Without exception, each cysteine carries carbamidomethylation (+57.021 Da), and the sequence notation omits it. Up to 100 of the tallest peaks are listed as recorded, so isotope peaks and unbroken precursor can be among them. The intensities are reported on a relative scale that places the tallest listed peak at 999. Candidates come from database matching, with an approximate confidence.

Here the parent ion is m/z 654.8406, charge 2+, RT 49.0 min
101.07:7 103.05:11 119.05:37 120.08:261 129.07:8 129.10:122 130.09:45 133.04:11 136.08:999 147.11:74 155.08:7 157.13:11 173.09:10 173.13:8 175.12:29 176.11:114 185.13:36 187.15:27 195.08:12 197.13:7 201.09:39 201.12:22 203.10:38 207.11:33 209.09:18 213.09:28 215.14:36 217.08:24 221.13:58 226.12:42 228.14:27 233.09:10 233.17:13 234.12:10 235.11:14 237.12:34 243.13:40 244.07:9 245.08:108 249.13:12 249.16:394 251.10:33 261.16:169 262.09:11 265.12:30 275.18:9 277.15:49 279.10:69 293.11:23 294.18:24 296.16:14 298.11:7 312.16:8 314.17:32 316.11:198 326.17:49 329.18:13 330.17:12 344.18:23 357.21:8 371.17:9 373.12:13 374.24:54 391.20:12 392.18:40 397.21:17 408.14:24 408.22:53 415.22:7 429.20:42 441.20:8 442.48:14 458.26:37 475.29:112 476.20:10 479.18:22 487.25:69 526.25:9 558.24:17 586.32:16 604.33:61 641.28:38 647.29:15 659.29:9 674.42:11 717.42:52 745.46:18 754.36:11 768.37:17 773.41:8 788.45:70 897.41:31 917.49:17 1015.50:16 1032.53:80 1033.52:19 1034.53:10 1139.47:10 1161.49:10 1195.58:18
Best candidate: LYDEALETLNK, probability 0.99
Calculated monoisotopic mass: 1307.6609 Da
Error: +4.4 ppm
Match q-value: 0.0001
Neutral mass: 1307.667 Da
Residues the ladder does not order: none
Fragment ions:
ion	m/z
y(1)+	147.11
y(2)+	261.16
y(3)+	374.24
y(4)+	475.29
y(5)+	604.33
y(6)+	717.42
y(7)+	788.45
y(8)+	917.49
y(9)+	1032.53
y(10)+	1195.58
b(2)+	277.15
b(3)+	392.18
y(1)-H2O+	129.10
y(1)-NH3+	130.09
y(3)-NH3+	357.21
y(4)-NH3+	458.26
y(5)-H2O+	586.32
y(9)-NH3+	1015.50
a(2)+	249.16
AL-CO internal	157.13
EA-CO internal	173.09
AL internal	185.13
TL-CO internal	187.15
TL-H2O internal	197.13
EA internal	201.09
TL internal	215.14
DE-CO internal	217.08
LN internal	228.14
LE internal	243.13
DE internal	245.08
YD-CO internal	251.10
YD internal	279.10
EAL-H2O internal	296.16
DEA-H2O internal	298.11
EAL internal	314.17
DEA internal	316.11
LET-H2O internal	326.17
LET internal	344.18
YDE internal	408.14
DEAL internal	429.20
YDEA internal	479.18
imm. Y	136.08

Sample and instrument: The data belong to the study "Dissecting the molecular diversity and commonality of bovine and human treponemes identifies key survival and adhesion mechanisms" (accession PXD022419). Conditions of this sample: organism: Treponema sp. T19; material: cell pellet. Protease: trypsin. Measured on Q Exactive.